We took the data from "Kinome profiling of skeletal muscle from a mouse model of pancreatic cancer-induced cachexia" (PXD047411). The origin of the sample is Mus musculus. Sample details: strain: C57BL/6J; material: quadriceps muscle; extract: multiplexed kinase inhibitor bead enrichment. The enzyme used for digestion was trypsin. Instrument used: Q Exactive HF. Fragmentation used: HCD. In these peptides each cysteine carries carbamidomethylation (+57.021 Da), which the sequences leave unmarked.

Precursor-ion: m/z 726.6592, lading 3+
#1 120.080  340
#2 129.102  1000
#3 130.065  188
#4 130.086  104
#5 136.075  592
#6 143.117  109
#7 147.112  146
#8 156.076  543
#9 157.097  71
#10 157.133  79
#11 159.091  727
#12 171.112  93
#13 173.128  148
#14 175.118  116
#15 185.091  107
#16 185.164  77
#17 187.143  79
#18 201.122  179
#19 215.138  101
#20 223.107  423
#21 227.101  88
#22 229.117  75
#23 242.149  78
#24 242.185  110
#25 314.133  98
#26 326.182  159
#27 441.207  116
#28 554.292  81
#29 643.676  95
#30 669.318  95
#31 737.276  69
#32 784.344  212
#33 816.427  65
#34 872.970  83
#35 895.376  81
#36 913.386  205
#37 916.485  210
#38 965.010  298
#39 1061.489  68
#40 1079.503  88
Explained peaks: y1+ +H = 156.076 | y3+ +GI = 326.182 | y4+ +D = 441.207 | y5+ +L = 554.292 | y6+ +D = 669.318 | y7+ +D = 784.344 | y8+ +E = 913.386 | b2+ +LK = 242.185 | b9+ = 1079.503 | y8-H2O+ = 895.376 | b9-H2O+ = 1061.489 | int GI-CO = 143.117 | int GI = 171.112 | int DL-CO = 201.122 | int PE = 227.101 | int DL = 229.117 | int PES = 314.133 | int PESMYE = 737.276 | imm. Y = 136.075 | imm. W = 159.091
Potential peptides:
  LKPESMYETWEDDLDGIH	confident
Mods: none | Elemental formula: C96H140N22O34S | Theoretical neutral mass: 2176.9623 Da | Precursor error: -3.0 ppm | Cleavages seen: 9 of 17 | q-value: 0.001 | From protein: Calsequestrin-1 (Casq1, O09165) | Residues: 267-284 | Organism: Mus musculus | Measured neutral mass: 2176.956 Da | Peptide ends: one end was not made by the enzyme | Order taken from the database: L1-K2, P3-T9, G16-I17